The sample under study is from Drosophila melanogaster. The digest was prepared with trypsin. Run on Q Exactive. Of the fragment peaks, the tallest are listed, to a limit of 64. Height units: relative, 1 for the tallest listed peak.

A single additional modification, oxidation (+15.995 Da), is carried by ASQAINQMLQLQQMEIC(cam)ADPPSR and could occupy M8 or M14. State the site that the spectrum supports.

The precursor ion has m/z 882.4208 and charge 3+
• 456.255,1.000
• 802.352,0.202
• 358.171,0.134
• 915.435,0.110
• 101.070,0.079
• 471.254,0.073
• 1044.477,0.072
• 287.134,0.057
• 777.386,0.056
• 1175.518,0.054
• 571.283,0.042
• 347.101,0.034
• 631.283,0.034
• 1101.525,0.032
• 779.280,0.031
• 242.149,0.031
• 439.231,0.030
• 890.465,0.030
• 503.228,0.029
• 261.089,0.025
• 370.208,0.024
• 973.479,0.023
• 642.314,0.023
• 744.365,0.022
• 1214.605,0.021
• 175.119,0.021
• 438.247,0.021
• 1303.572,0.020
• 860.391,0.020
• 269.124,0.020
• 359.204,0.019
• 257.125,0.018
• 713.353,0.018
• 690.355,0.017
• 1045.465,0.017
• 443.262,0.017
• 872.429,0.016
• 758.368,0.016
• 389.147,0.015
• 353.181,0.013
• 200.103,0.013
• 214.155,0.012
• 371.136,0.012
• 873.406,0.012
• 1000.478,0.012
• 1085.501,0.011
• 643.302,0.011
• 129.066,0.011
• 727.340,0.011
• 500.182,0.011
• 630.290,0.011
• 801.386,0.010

The site that agrees with b(9) at 973.479, b(10) at 1101.525 and y(10) at 1175.518 is M8 and not M14. It sits on M8: ASQAINQM(ox)LQLQQMEIC(cam)ADPPSR.

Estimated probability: 0.99
Fragment ions: 175.119 = y(1) | 359.204 = y(3) | 456.255 = y(4) | 571.283 = y(5) | 642.314 = y(6) | 802.352 = y(7) | 915.435 = y(8) | 1044.477 = y(9) | 1175.518 = y(10) | 1303.572 = y(11) | 287.134 = b(3) | 358.171 = b(4) | 471.254 = b(5) | 713.353 = b(7) | 860.391 = b(8) | 973.479 = b(9) | 1101.525 = b(10) | 1214.605 = b(11) | 438.247 = y(4)-H2O | 439.231 = y(4)-NH3 | 269.124 = b(3)-H2O | 443.262 = a(5) | 200.103 = internal QA | 214.155 = internal LQ-CO | 242.149 = internal LQ | 257.125 = internal QQ | 261.089 = internal ME | 347.101 = internal C(cam)AD | 370.208 = internal QLQ | 371.136 = internal QME-H2O | 389.147 = internal QME | 503.228 = internal INQM(ox) | 101.070 = Q immonium